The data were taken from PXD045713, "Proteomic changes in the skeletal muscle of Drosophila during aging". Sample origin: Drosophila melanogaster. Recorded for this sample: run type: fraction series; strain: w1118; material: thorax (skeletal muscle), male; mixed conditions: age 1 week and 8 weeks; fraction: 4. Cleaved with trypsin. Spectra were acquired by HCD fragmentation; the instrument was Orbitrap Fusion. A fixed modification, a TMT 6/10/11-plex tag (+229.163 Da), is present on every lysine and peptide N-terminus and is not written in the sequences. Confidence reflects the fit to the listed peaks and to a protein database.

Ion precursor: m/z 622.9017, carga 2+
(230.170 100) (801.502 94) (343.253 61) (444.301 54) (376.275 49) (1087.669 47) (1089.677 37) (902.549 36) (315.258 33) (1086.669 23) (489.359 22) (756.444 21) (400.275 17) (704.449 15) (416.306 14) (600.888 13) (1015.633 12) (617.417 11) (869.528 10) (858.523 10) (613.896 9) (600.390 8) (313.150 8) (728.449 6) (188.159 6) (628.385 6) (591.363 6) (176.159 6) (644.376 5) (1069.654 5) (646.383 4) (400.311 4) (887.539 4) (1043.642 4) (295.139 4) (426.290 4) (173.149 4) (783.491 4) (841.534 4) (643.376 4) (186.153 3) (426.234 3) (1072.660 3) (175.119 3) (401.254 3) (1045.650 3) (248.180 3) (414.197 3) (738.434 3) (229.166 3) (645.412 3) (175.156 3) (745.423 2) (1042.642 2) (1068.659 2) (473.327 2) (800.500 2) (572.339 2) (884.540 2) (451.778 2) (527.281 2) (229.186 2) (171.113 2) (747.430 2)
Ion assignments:
230.170	whole tag
295.139	PSQ-H2O internal
313.150	PSQ internal
315.258	a1+
343.253	b1+
376.275	y1+
401.254	y5++
414.197	TPSQ internal
416.306	a2+
426.234	PSQI internal
426.290	b2-H2O+
444.301	b2+
451.778	y6++
489.359	y2+
600.390	y3-NH3+
613.896	precursor-H2O++
617.417	y3+
628.385	b4+
704.449	y4+
728.449	a5+
738.434	b5-H2O+
756.444	b5+
783.491	y5-H2O+
801.502	y5+
841.534	a6+
869.528	b6+
884.540	y6-H2O+
902.549	y6+
Likeliest peptide: LTPSQIK (prob. 99%)
Modified residues: only the fixed ones; Elemental formula: C51[13C]8H103N11[15N]2O15; Matched intensity: 70%; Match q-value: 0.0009; Source protein: Huntingtin interacting protein 1 (Hip1, Q8MQJ8); Residues: 1081-1087; Taxon: Drosophila melanogaster; Observed mass: 1243.789 Da; Order not shown by the fragments: none